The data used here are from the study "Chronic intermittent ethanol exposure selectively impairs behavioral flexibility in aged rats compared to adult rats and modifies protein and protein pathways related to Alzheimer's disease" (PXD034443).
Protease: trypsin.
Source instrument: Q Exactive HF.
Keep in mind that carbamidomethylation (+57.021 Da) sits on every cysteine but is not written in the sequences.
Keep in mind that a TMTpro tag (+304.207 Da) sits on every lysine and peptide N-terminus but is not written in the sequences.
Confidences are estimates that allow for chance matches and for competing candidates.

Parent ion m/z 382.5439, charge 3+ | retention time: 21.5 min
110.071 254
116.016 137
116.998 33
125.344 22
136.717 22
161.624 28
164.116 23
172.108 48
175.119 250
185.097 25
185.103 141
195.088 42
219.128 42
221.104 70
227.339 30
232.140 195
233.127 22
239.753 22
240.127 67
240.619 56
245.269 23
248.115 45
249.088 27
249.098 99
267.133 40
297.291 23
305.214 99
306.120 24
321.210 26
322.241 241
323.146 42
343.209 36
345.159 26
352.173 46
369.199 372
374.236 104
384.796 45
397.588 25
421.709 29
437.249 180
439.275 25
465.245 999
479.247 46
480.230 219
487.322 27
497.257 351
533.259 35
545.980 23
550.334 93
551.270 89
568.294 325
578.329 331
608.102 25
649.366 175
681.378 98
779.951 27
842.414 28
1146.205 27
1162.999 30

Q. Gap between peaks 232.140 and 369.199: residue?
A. The gap amounts to 137.059; the matching residue is histidine (H) at residue mass 137.059.

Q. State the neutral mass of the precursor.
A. Multiplying (m/z − 1.00728) by 3 gives a neutral mass of 1144.610 Da.

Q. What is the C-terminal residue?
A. It is arginine (R).

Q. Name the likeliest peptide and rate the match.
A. CLAQHGR
Conf.: 99%
Not ruled out: -

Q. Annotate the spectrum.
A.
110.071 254 immonium H
116.016 137 n/a
116.998 33 n/a
125.344 22 n/a
136.717 22 n/a
161.624 28 n/a
164.116 23 n/a
172.108 48 n/a
175.119 250 y1
185.097 25 n/a
185.103 141 y3(2+)
195.088 42 HG internal
219.128 42 n/a
221.104 70 n/a
227.339 30 n/a
232.140 195 y2
233.127 22 n/a
239.753 22 n/a
240.127 67 n/a
240.619 56 y4-NH3(2+)
245.269 23 n/a
248.115 45 n/a
249.088 27 n/a
249.098 99 n/a
267.133 40 n/a
297.291 23 n/a
305.214 99 cleaved tag
306.120 24 n/a
321.210 26 n/a
322.241 241 n/a
323.146 42 QHG internal
343.209 36 n/a
345.159 26 n/a
352.173 46 y3-NH3
369.199 372 y3
374.236 104 n/a
384.796 45 n/a
397.588 25 n/a
421.709 29 n/a
437.249 180 a1
439.275 25 n/a
465.245 999 b1
479.247 46 y4-H2O
480.230 219 y4-NH3
487.322 27 n/a
497.257 351 y4
533.259 35 n/a
545.980 23 n/a
550.334 93 a2
551.270 89 y5-NH3
568.294 325 y5
578.329 331 b2
608.102 25 n/a
649.366 175 b3
681.378 98 y6
779.951 27 n/a
842.414 28 n/a
1146.205 27 n/a
1162.999 30 n/a